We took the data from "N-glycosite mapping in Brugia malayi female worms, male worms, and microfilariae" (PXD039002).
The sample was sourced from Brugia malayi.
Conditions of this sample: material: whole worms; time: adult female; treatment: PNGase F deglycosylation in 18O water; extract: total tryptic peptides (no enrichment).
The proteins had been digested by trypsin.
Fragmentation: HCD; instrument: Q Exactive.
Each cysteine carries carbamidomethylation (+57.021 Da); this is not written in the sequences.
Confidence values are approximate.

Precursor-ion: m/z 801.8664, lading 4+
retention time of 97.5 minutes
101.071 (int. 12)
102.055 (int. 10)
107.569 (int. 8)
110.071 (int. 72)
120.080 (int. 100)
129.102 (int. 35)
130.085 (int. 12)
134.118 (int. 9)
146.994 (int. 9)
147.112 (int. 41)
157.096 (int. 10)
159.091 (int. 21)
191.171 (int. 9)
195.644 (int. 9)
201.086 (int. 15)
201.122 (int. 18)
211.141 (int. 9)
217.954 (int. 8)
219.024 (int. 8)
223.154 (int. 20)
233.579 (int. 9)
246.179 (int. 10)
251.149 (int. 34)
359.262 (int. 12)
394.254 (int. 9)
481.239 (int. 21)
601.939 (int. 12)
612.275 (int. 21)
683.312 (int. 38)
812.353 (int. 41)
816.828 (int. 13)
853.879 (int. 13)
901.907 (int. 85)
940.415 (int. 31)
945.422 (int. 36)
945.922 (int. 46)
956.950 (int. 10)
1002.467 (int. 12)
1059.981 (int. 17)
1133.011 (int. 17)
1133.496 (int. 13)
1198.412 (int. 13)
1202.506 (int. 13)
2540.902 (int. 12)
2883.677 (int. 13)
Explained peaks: 147.112 is y1 +K; 246.179 is y2 +V; 359.262 is y3 +I; 901.907 is y15^2; 945.422 is y16^2 +S; 1133.011 is y19^2 +FDI; 251.149 is b2 +HL; 481.239 is b4 +TE; 612.275 is b5 +M; 683.312 is b6 +A; 812.353 is b7 +E; 940.415 is b8 +Q; 1202.506 is b10 +FD; 129.102 is y1-H2O; 130.085 is y1-NH3; 223.154 is a2; 201.086 is int. AE; 201.122 is int. IS; 101.071 is imm(Q); 102.055 is imm(E); 110.071 is imm(H); 120.080 is imm(F); 159.091 is imm(W); 945.922 is y16^2 13C
Suggested sequence: HLTEMAEQFDISPSSWTDMCHNVEIVK
Conf.: 90%
Other possibilities: nothing close
Chemical formula: C138H210N36O46S3; Monoisotopic mass: 3203.4362 Da; Bond coverage: 12 of 26; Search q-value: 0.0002; Neutral mass: 3203.436 Da